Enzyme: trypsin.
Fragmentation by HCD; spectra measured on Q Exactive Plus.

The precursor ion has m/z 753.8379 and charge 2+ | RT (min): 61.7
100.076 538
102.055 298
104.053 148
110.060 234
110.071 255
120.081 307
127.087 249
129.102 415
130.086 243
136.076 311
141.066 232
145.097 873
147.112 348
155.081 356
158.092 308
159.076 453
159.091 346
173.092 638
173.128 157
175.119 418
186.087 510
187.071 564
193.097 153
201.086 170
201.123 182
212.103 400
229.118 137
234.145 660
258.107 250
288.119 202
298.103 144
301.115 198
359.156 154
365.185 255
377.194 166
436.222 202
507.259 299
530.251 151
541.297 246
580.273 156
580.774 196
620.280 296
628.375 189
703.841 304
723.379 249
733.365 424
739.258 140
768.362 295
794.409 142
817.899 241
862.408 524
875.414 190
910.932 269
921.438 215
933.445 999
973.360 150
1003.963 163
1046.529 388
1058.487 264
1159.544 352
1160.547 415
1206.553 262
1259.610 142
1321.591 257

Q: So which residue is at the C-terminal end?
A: Arginine [R].

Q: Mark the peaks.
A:
y1 +R 175.119
y3 +AM 377.194
y5 +NE 620.280
y6 +L 733.365
y7 +E 862.408
y8 +A 933.445
y9 +L 1046.529
y10 +C[+57.0215] 1206.553
y11 +D 1321.591
b2 +NA 186.087
b3 +D 301.115
a2 158.092
E immonium 102.055
M immonium 104.053

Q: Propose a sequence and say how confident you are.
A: NADC[+57.0215]LAELNEAMR (prob. 0.99)

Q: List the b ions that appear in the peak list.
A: b2 and b3.

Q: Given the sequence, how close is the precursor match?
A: A theoretical m/z of 753.8374 puts the error at +0.7 ppm.

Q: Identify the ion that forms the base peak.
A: The ion observed at m/z 933.445 is y8. It represents the last 8 residues (AELNEAMR), charge 1+.